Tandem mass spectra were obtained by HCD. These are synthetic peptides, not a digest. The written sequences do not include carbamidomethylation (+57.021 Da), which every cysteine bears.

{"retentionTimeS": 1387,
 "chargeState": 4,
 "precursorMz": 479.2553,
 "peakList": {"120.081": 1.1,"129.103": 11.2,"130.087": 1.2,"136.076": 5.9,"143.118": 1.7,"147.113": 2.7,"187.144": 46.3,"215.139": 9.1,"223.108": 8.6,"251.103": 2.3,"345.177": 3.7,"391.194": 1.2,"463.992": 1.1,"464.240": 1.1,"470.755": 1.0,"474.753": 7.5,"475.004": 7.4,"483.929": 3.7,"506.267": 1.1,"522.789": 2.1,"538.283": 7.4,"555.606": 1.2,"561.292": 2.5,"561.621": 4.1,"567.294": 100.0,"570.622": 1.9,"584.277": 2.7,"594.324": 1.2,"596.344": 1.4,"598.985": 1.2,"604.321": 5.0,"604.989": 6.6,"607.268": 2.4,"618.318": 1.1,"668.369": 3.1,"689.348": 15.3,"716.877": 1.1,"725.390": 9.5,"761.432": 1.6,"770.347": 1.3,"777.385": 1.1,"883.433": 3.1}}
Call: TLSYNKYNLKPQTSEK (0.99)
Modifications: none
Chemical formula: C85H136N22O28
Calculated monoisotopic mass: 1912.9894 Da
Mass error: +1.4 ppm
Explained intensity: 89%
Measured neutral mass: 1912.992 Da
Marked peaks: y14(3+) at 567.29; a2 at 187.14; y6 at 689.35; y1-H2O at 129.10; y12(2+) at 725.39; b2 at 215.14; SY-CO internal at 223.11; parent-H2O(4+) at 474.75; parent-NH3(4+) at 475.00; y13(3+) at 538.28; y15(3+) at 604.99; Y immonium at 136.08; y10(2+) at 604.32; y6(2+) at 345.18; y12(3+) at 483.93; y11(2+) at 668.37; y1 at 147.11; SY internal at 251.10; y9(2+) at 522.79; y1-NH3 at 130.09; b12-H2O(2+) at 716.88; y4 at 464.24